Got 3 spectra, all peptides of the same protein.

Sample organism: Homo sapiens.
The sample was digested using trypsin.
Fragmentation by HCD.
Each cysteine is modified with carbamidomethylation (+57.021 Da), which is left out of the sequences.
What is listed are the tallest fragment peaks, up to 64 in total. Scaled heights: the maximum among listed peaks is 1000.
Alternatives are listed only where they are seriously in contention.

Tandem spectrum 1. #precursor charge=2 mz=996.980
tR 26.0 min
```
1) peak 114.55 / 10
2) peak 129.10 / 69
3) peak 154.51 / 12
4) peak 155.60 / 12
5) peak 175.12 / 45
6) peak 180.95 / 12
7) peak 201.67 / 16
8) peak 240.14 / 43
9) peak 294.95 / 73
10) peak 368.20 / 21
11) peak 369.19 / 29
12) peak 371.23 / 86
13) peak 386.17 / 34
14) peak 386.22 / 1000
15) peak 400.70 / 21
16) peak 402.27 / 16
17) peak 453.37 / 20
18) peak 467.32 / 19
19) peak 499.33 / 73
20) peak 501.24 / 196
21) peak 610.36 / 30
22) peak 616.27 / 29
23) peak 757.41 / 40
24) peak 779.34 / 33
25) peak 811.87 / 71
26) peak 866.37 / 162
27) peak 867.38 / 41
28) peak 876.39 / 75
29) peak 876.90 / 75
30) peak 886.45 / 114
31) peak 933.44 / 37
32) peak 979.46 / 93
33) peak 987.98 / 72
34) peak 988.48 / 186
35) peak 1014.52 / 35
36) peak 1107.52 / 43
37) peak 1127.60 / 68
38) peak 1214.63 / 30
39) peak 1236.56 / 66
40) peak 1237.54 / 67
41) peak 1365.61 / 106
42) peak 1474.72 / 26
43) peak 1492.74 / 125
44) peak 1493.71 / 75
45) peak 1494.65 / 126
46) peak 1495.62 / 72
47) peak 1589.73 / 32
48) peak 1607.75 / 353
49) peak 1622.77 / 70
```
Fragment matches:
175.12,y1 +R
386.22,y3 +PN
501.24,y4 +D
616.27,y5 +D
779.34,y6 +Y
866.37,y7 +S
979.46,y8 +L
1107.52,y9 +Q
1236.56,y10 +E
1365.61,y11 +E
1494.65,y12 +E
811.87,y13++ +K
876.39,y14++ +E
371.23,b3 +KIE
499.33,b4 +K
757.41,b6 +EE
886.45,b7 +E
1014.52,b8 +Q
1127.60,b9 +L
1214.63,b10 +S
1492.74,b12 +YD
1607.75,b13 +D
368.20,y3-H2O
369.19,y3-NH3
867.38,y14-H2O++
610.36,b5-H2O
1474.72,b12-H2O
1589.73,b13-H2O
987.98,parent-H2O++
988.48,parent-NH3++
Sequence: KIEKEEEQLSYDDPNR 99%

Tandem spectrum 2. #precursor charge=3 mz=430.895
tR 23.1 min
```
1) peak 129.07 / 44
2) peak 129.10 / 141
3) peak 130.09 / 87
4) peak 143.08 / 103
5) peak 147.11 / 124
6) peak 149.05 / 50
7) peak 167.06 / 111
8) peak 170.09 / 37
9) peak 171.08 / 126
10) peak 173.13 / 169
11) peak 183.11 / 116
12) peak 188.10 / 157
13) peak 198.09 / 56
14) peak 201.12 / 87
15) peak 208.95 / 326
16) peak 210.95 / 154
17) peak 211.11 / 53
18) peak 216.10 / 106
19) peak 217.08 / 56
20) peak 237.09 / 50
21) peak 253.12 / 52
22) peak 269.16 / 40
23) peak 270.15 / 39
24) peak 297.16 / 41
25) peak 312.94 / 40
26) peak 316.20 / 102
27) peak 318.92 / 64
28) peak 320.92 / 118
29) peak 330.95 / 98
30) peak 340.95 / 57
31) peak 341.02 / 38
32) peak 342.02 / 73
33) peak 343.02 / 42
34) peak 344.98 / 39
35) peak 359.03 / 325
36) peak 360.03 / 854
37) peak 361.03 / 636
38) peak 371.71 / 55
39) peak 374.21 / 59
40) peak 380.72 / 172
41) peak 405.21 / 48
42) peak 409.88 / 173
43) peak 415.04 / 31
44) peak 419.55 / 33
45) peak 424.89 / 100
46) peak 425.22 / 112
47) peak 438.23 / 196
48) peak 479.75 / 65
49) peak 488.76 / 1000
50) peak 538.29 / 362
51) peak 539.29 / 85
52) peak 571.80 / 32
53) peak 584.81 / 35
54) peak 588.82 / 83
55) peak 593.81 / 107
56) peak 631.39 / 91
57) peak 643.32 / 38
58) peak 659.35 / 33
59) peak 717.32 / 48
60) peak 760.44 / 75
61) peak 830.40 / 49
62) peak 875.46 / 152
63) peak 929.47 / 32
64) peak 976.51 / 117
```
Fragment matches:
147.11,y1 +K
631.39,y5
316.20,y5++
760.44,y6 +E
380.72,y6++
875.46,y7 +D
438.23,y7++
976.51,y8 +T
488.76,y8++
538.29,y9++ +V
588.82,y10++ +T
216.10,b2 +NT
129.10,y1-H2O
130.09,y1-NH3
371.71,y6-H2O++
479.75,y8-H2O++
198.09,b2-H2O
297.16,b3-H2O
188.10,a2
424.89,parent-H2O+++
425.22,parent-NH3+++
Sequence: NTVTDESRQLK 99%

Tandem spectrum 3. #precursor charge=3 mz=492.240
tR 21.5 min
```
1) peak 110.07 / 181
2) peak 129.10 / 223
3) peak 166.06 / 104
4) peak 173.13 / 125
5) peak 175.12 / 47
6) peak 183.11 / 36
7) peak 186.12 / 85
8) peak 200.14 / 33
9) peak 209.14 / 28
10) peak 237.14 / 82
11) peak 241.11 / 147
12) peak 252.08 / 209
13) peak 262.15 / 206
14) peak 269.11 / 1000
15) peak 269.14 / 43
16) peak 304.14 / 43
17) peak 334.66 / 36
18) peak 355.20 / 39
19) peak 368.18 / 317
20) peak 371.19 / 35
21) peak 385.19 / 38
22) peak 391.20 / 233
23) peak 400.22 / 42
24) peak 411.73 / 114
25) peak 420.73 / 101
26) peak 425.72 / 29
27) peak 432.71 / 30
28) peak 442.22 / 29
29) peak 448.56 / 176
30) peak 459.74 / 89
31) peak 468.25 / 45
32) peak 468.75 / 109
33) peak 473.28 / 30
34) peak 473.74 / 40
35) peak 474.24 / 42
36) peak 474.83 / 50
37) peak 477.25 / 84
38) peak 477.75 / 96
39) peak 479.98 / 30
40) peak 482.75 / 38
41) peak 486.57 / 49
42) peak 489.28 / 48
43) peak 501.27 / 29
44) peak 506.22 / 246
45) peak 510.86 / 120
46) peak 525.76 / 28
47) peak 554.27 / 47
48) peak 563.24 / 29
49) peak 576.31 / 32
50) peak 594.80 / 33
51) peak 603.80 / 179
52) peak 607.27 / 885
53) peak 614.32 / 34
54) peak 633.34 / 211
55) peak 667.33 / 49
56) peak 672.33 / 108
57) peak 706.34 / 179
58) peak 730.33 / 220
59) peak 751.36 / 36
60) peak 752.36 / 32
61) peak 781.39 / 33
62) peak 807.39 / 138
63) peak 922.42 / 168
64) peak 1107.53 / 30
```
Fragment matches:
175.12,y1 +R
262.15,y2 +S
391.20,y3 +E
506.22,y4 +D
607.27,y5 +T
304.14,y5++
706.34,y6 +V
807.39,y7 +T
922.42,y8 +N(deam)
525.76,y9++ +K
1107.53,y10 +G
554.27,y10++
603.80,y11++ +V
672.33,y12++ +H
448.56,y12+++
269.11,b2 +MH
368.18,b3 +V
334.66,b6++ +GKN(deam)
385.19,b7++ +T
594.80,y11-H2O++
751.36,b7-H2O
425.72,b8-H2O++
241.11,a2
186.12,internal GK
209.14,internal HV-CO
237.14,internal HV
400.22,internal VGKN(deam)
110.07,immonium H
Sequence: MHVGKN(deam)TVTDESR 99%

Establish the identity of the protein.
Intraflagellar transport protein 70A (IFT70A, Q86WT1).

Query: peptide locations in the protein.
KIEKEEEQLSYDDPNR (523-538), MHVGKNTVTDESR (639-651), NTVTDESRQLK (644-654).

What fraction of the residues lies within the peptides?
covered=32; length=665 residues; coverage=5%